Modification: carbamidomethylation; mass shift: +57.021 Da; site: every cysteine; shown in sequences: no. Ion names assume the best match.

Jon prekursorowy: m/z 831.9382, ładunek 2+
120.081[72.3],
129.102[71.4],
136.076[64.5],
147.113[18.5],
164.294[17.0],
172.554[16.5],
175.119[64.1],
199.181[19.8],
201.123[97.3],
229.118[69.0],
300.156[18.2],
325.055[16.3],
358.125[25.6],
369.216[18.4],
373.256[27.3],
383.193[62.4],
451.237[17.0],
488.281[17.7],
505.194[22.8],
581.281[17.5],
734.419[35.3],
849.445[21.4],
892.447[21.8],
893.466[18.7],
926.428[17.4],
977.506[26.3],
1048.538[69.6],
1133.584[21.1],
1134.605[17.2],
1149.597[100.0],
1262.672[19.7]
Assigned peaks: 175.119 y1, 373.256 y3, 488.281 y4, 734.419 y6, 849.445 y7, 977.506 y8, 1048.538 y9, 1149.597 y10, 1262.672 y11, 229.118 b2, 300.156 b3, 383.193 b4-H2O, 201.123 a2, 120.081 Imm-F
Assignment: DLATLTAQDFVDVVR (prob. 0.99)
PTMs: none
Monoisotopic mass: 1661.8625 Da
Mass error: -0.4 ppm
Intensity explained: 62%
Cleavages seen: 11 of 14
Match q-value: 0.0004
Precursor neutral mass: 1661.862 Da
Order not fixed by the main ion series: D1-L2, F10-V11

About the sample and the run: Sample details: organism: human gut metagenome; material: feces. The peptides come from proteins digested with trypsin. Tandem mass spectra were obtained on Q Exactive HF.